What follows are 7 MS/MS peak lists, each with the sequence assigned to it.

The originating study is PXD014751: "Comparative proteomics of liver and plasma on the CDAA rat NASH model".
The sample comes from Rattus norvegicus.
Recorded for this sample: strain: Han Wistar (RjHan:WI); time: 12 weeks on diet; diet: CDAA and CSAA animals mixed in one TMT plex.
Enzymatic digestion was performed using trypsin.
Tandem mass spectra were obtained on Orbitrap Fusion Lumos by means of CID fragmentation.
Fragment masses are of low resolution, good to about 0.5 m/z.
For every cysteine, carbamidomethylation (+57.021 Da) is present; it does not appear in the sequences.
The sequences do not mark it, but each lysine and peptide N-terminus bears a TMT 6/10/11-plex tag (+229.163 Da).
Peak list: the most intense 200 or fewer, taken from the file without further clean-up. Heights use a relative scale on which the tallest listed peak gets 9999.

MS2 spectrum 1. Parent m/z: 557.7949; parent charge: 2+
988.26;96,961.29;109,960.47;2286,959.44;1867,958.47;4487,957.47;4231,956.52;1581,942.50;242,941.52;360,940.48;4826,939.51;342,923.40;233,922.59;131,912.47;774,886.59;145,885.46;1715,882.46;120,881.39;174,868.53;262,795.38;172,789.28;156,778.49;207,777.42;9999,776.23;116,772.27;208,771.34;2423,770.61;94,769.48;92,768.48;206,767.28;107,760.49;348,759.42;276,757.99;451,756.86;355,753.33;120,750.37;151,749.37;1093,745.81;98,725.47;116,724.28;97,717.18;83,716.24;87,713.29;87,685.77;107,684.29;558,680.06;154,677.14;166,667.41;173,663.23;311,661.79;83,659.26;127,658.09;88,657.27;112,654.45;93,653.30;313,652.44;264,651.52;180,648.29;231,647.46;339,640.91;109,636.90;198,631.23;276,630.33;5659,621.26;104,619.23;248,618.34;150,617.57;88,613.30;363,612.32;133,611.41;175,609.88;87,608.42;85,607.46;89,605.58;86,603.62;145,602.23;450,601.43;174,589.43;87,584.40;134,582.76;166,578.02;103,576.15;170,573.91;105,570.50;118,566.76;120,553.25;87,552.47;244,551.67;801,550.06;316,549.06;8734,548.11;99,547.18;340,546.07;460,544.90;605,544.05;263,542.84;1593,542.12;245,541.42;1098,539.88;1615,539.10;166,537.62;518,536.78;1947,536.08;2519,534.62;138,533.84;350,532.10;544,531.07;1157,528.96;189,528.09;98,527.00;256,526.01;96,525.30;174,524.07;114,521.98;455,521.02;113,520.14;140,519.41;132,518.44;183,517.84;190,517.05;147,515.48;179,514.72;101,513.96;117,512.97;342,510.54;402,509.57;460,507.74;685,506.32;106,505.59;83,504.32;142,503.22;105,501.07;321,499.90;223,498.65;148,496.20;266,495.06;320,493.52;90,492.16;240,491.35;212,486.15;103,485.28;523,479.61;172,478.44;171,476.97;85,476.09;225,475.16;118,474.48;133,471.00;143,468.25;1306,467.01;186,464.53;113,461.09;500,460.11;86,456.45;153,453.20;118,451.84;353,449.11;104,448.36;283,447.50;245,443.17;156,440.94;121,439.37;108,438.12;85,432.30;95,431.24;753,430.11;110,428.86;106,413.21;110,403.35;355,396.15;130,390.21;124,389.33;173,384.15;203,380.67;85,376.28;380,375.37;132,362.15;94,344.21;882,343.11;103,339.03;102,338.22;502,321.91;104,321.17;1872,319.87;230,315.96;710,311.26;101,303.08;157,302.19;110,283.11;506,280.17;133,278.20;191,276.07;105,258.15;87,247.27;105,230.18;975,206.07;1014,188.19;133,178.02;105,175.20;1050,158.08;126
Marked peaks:
- 175.20: y(1)
- 338.22: y(2)
- 485.28: y(3)
- 684.29: y(5)
- 771.34: y(6)
- 344.21: b(1)
- 431.24: b(2)
- 630.33: b(4)
- 777.42: b(5)
- 940.48: b(6)
- 321.17: y(2)-17
- 468.25: y(3)-17
- 541.42: b(3)-18
- 613.30: b(4)-17
- 759.42: b(5)-18
- 760.49: b(5)-17
- 923.40: b(6)-17
- 403.35: a(2)
- 749.37: a(5)
- 912.47: a(6)
- 549.06: p-18^2
- 432.30: b(2) M+1
- 486.15: y(3) M+1
- 631.23: b(4) M+1
- 772.27: y(6) M+1
- 778.49: b(5) M+1
- 941.52: b(6) M+1
Suggested sequence: NSQAFYR
How sure: 99%
Runners-up: nothing close
Mass error: -1.6 ppm
Matched intensity: 44%
Cleavages seen: 5 of 6
Organism: Rattus norvegicus
Cleavage: one end was not made by the enzyme

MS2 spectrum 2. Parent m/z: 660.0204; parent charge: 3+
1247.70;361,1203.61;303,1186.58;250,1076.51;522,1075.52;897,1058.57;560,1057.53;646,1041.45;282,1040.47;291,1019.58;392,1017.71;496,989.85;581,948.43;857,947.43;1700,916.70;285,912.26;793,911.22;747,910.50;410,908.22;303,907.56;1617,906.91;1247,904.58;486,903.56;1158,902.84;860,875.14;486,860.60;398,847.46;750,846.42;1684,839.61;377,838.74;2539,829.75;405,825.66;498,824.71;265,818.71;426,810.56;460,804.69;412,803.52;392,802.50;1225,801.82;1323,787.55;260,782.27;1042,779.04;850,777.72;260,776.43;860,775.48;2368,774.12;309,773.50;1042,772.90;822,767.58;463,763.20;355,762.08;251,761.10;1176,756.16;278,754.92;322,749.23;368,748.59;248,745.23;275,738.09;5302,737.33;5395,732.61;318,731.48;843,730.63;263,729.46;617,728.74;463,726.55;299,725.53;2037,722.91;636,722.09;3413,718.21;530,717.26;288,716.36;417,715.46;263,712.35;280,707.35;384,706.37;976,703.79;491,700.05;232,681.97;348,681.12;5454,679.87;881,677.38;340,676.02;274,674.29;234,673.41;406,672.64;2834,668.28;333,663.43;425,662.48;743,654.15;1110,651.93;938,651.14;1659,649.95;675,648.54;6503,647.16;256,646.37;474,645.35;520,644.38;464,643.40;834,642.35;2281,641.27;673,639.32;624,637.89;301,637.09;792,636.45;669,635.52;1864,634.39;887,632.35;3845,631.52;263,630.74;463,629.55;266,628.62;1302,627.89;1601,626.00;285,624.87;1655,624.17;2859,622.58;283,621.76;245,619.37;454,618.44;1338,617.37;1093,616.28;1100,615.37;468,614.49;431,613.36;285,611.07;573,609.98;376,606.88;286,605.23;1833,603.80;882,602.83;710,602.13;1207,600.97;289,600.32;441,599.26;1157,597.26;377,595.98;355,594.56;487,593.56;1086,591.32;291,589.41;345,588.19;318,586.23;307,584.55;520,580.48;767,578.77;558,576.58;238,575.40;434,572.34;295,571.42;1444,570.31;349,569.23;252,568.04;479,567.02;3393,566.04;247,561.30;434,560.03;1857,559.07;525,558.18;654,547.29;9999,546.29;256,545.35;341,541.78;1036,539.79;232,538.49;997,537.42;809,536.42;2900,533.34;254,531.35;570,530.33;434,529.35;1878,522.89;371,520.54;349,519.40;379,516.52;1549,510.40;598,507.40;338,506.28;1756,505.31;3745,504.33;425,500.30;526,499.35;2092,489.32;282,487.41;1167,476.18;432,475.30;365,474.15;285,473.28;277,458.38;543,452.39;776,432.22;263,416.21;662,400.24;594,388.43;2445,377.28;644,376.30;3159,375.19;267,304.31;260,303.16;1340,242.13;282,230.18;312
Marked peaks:
- 303.16: y(2)
- 416.21: y(3)
- 529.35: y(4)
- 616.28: y(5)
- 947.43: y(8)
- 1075.52: y(9)
- 538.49: y(9)^2
- 1203.61: y(10)
- 400.24: b(2)
- 499.35: b(3)
- 662.48: b(4)
- 775.48: b(5)
- 903.56: b(6)
- 516.52: b(7)^2
- 567.02: b(8)^2
- 1247.70: b(9)
- 725.53: b(11)^2
- 782.27: b(12)^2
- 838.74: b(13)^2
- 906.91: b(14)^2
- 731.48: y(6) or y(12)-18^2
- 846.42: y(7) or y(14)^2
- 654.15: p-18^3
- 500.30: b(3) M+1
- 530.33: y(4) M+1
- 663.43: b(4) M+1
- 776.43: b(5) M+1
- 904.58: b(6) M+1
- 948.43: y(8) M+1
- 1076.51: y(9) M+1
Suggested sequence: GLVYIQQTDDSLIHF
How sure: 90%
Runners-up: nothing close
Mass error: -0.8 ppm
Matched intensity: 19%
Cleavages seen: 13 of 14
Organism: Rattus norvegicus
Cleavage: one end was not made by the enzyme

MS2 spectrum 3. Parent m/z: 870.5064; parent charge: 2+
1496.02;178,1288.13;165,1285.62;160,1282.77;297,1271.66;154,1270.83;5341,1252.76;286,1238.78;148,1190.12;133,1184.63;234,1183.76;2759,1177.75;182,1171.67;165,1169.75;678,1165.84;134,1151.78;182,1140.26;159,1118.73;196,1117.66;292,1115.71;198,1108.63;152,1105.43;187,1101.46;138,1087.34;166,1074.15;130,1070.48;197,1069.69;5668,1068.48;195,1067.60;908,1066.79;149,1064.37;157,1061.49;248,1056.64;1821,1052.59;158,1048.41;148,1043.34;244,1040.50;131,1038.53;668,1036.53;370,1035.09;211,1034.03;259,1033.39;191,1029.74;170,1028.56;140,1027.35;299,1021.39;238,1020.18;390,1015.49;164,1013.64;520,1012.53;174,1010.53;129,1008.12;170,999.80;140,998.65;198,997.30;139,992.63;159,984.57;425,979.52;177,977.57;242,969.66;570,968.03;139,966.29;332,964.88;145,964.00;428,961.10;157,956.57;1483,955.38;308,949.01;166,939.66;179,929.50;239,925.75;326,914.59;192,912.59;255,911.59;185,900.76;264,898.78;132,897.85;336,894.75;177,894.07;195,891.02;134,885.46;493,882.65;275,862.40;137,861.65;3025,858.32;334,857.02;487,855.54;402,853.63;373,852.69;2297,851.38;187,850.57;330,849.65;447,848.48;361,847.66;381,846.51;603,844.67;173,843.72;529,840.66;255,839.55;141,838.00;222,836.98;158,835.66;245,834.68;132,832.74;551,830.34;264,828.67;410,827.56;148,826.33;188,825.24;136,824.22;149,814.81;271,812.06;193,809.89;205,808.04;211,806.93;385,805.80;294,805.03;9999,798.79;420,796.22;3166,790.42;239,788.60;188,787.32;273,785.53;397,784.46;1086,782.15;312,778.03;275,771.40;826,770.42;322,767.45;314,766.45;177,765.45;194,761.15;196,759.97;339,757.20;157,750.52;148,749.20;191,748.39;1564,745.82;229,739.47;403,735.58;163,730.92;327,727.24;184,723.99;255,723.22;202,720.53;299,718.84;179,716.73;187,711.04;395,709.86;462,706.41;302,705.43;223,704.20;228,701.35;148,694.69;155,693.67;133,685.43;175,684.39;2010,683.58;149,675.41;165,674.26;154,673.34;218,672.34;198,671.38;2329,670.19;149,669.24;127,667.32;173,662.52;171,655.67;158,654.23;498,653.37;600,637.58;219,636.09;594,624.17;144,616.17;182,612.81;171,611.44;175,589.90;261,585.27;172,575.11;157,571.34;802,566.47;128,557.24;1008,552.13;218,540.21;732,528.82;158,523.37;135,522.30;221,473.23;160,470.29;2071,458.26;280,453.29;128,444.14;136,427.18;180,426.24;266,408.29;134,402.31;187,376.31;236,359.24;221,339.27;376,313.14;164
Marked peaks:
- 470.29: y(4)
- 557.24: y(5)
- 671.38: y(6)
- 784.46: y(7)
- 855.54: y(8)
- 912.59: y(9)
- 969.66: y(10)
- 1056.64: y(11)
- 1169.75: y(12)
- 1282.77: y(13)
- 359.24: b(1)
- 458.26: b(2)
- 571.34: b(3)
- 684.39: b(4)
- 771.40: b(5)
- 885.46: b(7)
- 956.57: b(8)
- 1069.69: b(9)
- 1183.76: b(10)
- 1270.83: b(11)
- 653.37: y(6)-18
- 767.45: y(7)-17
- 1038.53: y(11)-18
- 1252.76: b(11)-18
- 861.65: p-18^2
- 672.34: y(6) M+1
- 685.43: b(4) M+1
- 785.53: y(7) M+1
- 1184.63: b(10) M+1
- 1271.66: b(11) M+1
Suggested sequence: EVILSGGAINSPQLL
How sure: 99%
Runners-up: nothing close
Mass error: -2.8 ppm
Matched intensity: 39%
Cleavages seen: 11 of 14
Cleavage: one end was not made by the enzyme

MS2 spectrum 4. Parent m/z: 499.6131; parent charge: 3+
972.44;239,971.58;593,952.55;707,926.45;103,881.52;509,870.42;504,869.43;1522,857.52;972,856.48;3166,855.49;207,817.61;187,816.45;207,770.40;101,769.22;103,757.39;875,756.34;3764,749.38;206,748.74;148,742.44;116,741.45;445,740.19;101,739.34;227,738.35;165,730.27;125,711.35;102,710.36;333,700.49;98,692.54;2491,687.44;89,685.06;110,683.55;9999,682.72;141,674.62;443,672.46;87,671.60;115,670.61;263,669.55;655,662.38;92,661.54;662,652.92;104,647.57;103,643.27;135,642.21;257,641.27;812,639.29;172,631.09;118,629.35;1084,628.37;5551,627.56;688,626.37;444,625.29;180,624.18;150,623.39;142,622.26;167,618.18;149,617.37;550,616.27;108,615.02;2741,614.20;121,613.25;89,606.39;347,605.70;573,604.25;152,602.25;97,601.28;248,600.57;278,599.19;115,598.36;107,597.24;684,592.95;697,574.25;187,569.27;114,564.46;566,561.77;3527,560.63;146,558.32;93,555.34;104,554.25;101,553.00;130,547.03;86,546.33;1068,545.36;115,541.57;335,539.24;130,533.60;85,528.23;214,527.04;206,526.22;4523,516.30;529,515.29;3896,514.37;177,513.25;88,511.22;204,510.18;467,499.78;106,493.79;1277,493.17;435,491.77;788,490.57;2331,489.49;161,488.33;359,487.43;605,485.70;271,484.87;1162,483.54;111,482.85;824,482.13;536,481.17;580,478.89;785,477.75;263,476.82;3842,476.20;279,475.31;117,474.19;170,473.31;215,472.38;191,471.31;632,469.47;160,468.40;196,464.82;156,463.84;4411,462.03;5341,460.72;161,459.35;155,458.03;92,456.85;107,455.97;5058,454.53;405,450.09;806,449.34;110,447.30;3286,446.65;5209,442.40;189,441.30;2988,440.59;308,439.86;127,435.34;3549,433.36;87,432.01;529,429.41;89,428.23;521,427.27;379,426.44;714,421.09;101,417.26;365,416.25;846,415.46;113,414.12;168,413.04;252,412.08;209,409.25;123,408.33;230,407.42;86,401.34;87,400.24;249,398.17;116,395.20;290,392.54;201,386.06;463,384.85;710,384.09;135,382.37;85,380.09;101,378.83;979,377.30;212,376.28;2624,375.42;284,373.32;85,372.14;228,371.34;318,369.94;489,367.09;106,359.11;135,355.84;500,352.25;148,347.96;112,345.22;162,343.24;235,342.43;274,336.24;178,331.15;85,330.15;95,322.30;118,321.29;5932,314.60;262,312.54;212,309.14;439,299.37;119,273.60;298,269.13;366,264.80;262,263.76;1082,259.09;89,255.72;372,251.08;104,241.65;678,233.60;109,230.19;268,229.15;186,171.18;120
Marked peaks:
- 269.13: y(2)
- 526.22: y(4)
- 263.76: y(4)^2
- 641.27: y(5)
- 321.29: y(5)^2
- 756.34: y(6)
- 378.83: y(6)^2
- 869.43: y(7)
- 435.34: y(7)^2
- 416.25: b(2)
- 515.29: b(3)
- 628.37: b(4)
- 741.45: b(5)
- 856.48: b(6)
- 971.58: b(7)
- 615.02: b(9)^2
- 683.55: b(10)^2
- 455.97: b(10)^3
- 482.85: y(8)-18^2
- 493.79: p-18^3
- 516.30: b(3) M+1
- 527.04: y(4) M+1
- 629.35: b(4) M+1
- 642.21: y(5) M+1
- 742.44: b(5) M+1
- 757.39: y(6) M+1
- 857.52: b(6) M+1
- 870.42: y(7) M+1
- 972.44: b(7) M+1
Suggested sequence: GEVLLDDRTHL
How sure: 99%
Runners-up: nothing close
Mass error: -1.5 ppm
Matched intensity: 44%
Cleavages seen: 8 of 10
Organism: Rattus norvegicus
Cleavage: one end was not made by the enzyme

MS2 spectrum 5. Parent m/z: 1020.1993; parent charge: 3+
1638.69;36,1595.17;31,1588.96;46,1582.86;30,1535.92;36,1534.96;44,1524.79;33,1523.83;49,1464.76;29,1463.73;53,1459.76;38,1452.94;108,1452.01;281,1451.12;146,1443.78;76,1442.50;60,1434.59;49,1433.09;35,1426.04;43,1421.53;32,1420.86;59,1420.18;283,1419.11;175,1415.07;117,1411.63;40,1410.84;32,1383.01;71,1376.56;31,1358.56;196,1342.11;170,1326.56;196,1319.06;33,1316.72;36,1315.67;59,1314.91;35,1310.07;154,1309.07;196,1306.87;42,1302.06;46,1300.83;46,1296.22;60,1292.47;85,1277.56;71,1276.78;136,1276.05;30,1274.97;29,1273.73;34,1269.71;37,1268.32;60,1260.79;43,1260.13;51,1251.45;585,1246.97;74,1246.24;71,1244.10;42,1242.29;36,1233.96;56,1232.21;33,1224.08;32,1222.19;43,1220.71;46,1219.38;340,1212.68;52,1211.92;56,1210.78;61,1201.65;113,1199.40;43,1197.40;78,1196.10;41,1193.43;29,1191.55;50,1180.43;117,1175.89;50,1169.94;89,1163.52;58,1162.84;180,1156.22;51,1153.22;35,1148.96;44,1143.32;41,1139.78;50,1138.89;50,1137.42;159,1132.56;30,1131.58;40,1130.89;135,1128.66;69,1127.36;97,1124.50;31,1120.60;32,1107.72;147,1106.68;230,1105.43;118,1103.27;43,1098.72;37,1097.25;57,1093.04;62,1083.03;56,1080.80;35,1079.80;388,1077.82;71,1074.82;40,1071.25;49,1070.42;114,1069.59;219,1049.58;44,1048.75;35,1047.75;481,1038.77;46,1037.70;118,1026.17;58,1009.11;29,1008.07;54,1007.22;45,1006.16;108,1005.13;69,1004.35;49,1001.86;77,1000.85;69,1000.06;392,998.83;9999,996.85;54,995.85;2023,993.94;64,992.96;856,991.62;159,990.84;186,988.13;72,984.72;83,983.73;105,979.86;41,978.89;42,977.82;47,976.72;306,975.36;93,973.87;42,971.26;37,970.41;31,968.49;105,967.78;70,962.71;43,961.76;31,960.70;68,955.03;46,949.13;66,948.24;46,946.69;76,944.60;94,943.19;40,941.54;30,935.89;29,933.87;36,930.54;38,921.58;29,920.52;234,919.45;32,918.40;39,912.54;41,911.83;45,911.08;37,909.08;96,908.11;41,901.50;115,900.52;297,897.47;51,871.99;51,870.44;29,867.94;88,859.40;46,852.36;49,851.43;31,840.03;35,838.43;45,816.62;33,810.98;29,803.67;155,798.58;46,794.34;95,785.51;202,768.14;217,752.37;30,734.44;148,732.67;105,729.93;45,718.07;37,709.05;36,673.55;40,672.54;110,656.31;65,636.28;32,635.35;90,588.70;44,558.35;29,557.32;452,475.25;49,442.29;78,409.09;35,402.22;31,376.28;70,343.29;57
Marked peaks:
- 920.52: y(6)
- 1106.68: y(8)
- 768.14: y(10)^2
- 1079.80: y(15)^2
- 1251.45: y(18)^2
- 557.32: b(3)
- 785.51: b(5)
- 900.52: b(6)
- 1047.75: b(7)
- 976.72: b(13)^2
- 1069.59: b(15)^2
- 995.85: b(14)-18^2
- 558.35: b(3) M+1
- 901.50: b(6) M+1
- 921.58: y(6) M+1
- 1048.75: b(7) M+1
- 1107.72: y(8) M+1
Suggested sequence: LVDVEDM(ox)NYQAAKGEGEVCVK with an M+1 precursor
How sure: 99%
Runners-up: nothing close
Matched intensity: 20%
Cleavages seen: 7 of 20
Organism: Rattus norvegicus

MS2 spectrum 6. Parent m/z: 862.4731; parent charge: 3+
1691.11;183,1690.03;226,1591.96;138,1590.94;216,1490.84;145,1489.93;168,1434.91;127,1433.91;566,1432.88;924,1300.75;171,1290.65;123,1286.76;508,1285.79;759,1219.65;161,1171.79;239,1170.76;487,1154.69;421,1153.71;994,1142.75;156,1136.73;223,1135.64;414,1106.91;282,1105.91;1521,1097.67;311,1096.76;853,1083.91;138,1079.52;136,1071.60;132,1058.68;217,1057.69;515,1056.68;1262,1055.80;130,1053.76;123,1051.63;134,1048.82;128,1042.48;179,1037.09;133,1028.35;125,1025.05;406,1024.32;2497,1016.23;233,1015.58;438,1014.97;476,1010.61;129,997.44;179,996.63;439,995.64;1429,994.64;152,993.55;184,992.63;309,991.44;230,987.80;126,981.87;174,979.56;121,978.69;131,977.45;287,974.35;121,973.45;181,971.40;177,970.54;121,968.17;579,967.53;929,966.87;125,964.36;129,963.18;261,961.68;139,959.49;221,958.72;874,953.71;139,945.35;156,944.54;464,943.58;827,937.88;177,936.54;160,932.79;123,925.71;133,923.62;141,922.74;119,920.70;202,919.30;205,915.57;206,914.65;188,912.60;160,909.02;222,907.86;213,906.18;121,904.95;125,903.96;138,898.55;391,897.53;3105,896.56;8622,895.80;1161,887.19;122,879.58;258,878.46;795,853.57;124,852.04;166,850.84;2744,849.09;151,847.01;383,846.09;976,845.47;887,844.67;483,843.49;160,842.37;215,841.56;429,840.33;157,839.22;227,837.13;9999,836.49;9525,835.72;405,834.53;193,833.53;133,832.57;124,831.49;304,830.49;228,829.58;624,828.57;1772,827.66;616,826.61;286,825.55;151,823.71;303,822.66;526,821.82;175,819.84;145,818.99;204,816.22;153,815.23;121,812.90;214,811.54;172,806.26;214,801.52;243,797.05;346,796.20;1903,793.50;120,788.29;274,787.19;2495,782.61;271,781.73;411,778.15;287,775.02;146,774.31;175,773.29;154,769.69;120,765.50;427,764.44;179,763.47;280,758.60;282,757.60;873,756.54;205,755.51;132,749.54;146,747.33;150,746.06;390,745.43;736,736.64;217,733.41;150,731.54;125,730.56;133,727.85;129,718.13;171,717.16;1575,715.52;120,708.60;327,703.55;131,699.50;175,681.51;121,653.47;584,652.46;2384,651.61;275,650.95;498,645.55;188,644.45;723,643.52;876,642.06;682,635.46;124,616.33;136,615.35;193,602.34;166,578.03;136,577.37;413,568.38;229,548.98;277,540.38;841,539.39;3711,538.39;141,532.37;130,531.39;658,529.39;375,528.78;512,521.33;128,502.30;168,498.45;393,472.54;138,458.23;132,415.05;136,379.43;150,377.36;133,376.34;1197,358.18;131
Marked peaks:
- 376.34: y(1)
- 539.39: y(2)
- 652.46: y(3)
- 896.56: y(5)
- 995.64: y(6)
- 1096.76: y(7)
- 1153.71: y(8)
- 650.95: y(9)^2
- 765.50: y(11)^2
- 531.39: b(3)
- 757.60: b(5)
- 828.57: b(6)
- 943.58: b(7)
- 1056.68: b(8)
- 1170.76: b(9)
- 1285.79: b(10)
- 643.52: b(10)^2
- 1432.88: b(11)
- 717.16: b(11)^2
- 745.43: b(12)^2
- 1590.94: b(13)
- 796.20: b(13)^2
- 1690.03: b(14)
- 845.47: b(14)^2
- 967.53: b(16)^2
- 1024.32: b(17)^2
- 1105.91: b(18)^2
- 763.47: y(4)-18
- 1135.64: y(8)-18
- 787.19: b(13)-18^2
- 836.49: b(14)-18^2
- 958.72: b(16)-18^2
- 377.36: y(1) M+1
- 532.37: b(3) M+1
- 540.38: y(2) M+1
- 653.47: y(3) M+1
- 758.60: b(5) M+1
- 764.44: y(4)-18 M+1
- 829.58: b(6) M+1
- 897.53: y(5) M+1
- 944.54: b(7) M+1
- 996.63: y(6) M+1
- 1057.69: b(8) M+1
- 1097.67: y(7) M+1
- 1154.69: y(8) M+1
- 1171.79: b(9) M+1
- 1286.76: b(10) M+1
- 1433.91: b(11) M+1
- 1591.96: b(13) M+1
- 1691.11: b(14) M+1
Suggested sequence: TTVLLADINDFGTVN(deam)EIYK
How sure: 99%
Runners-up: nothing close
Mass error: -2.6 ppm
Matched intensity: 57%
Cleavages seen: 14 of 18

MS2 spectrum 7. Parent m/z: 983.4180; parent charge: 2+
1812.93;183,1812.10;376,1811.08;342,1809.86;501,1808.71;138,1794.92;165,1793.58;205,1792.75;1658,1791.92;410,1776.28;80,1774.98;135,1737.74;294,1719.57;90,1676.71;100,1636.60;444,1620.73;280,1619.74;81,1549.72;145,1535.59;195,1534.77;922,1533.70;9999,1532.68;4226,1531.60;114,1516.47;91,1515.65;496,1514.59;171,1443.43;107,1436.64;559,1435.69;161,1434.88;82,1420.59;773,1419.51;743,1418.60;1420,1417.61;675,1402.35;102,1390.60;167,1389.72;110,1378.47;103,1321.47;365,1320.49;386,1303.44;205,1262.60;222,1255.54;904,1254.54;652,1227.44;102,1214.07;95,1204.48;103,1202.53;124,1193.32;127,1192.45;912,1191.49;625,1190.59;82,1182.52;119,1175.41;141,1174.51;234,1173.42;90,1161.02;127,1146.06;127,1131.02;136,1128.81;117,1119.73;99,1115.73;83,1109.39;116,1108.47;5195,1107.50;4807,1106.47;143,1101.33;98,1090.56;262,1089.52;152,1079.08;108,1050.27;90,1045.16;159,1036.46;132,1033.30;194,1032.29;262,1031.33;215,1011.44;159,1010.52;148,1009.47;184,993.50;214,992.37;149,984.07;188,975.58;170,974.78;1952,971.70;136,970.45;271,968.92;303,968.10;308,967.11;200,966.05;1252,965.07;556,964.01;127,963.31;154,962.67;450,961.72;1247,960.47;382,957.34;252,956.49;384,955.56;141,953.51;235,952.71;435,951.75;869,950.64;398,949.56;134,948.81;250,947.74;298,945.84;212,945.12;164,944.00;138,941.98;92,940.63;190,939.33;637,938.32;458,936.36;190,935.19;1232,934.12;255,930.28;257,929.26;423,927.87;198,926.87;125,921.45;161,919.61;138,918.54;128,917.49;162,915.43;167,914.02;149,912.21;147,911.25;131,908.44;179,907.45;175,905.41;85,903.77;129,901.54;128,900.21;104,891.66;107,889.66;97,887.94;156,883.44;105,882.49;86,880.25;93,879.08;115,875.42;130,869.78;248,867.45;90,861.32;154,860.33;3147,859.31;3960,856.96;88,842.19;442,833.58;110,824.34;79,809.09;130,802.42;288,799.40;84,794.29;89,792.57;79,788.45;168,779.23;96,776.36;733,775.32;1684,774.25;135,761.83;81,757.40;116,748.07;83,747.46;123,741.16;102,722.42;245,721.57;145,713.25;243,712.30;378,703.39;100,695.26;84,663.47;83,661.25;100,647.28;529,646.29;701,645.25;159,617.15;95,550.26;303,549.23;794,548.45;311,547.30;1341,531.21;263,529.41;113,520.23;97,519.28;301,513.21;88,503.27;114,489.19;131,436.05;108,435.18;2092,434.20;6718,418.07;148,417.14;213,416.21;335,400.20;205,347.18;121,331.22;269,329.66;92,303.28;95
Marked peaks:
- 434.20: y(4)
- 549.23: y(5)
- 712.30: y(6)
- 859.31: y(7)
- 1031.33: y(9)
- 1191.49: y(10)
- 1320.49: y(11)
- 331.22: b(1)
- 547.30: b(3)
- 646.29: b(4)
- 775.32: b(5)
- 1107.50: b(8)
- 1254.54: b(9)
- 1417.61: b(10)
- 1532.68: b(11)
- 416.21: y(4)-18
- 531.21: y(5)-18
- 1174.51: y(10)-17
- 1303.44: y(11)-17
- 400.20: b(2)-18
- 1515.65: b(11)-17
- 519.28: a(3)
- 435.18: y(4) M+1
- 548.45: b(3) M+1
- 550.26: y(5) M+1
- 776.36: b(5) M+1
- 1175.41: y(10)-17 M+1
- 1321.47: y(11) M+1
- 1516.47: b(11)-17 M+1
Suggested sequence: TSEVECGDFYN(deam)SGDR
How sure: 99%
Runners-up: nothing close
Mass error: -2.4 ppm
Matched intensity: 36%
Cleavages seen: 9 of 14
Organism: Rattus norvegicus